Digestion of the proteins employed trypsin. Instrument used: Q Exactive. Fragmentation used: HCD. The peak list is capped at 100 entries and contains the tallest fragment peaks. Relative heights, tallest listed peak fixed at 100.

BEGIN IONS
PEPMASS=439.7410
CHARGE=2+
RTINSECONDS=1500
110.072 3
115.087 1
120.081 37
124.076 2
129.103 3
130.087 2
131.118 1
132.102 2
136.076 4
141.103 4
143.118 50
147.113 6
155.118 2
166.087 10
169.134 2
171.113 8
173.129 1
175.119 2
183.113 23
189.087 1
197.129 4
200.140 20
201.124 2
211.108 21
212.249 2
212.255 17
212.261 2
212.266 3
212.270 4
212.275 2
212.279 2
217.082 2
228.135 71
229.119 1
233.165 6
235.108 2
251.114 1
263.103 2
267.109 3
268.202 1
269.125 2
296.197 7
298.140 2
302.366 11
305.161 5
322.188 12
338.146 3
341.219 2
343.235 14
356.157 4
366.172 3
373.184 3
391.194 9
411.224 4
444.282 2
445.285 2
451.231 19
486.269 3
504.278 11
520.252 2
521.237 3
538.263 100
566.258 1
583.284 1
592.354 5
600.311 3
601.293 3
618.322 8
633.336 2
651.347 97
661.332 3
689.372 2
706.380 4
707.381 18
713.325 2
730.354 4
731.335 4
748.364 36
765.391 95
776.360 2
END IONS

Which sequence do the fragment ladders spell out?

A neutral mass of 877.467 Da follows from the precursor at m/z 439.7410 with charge 2+.

The y series is read from the C-terminus and starts from water plus a proton (19.018):
y1 166.087: +147.069 = F
y2 322.188: +156.101 = R
y3 451.231: +129.043 = E
y4 538.263: +87.032 = S
y5 651.347: +113.084 = L/I
y6 765.391: +114.044 = N
Whole peptide (MH+) minus the last y ion: 113.08 = L/I

Reading the b ions from the N-terminus, with a proton (1.007) as the start:
b2 228.135: +227.128 = maybe A + R, or L/I + N, or Q + V; order not shown
b3 341.219: +113.084 = L/I

The peptide matched here is INISERF; its mass is calculated as 877.466 Da. Caveat: nothing in these steps tells L from I.

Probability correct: 0.99
Assignments: 120.081: Imm-F, 166.087: y(1), 173.129: int(IS-CO), 183.113: int(IS-H2O), 189.087: int(SE-CO), 200.140: a(2), 201.124: int(IS), 211.108: b(2)-NH3, 217.082: int(SE), 228.135: b(2), 305.161: y(2)-NH3, 322.188: y(2), 341.219: b(3), 373.184: int(SER), 411.224: b(4)-NH3, 451.231: y(3), 486.269: int(ISER), 520.252: y(4)-H2O, 521.237: y(4)-NH3, 538.263: y(4), 633.336: y(5)-H2O, 651.347: y(5), 748.364: y(6)-NH3, 765.391: y(6)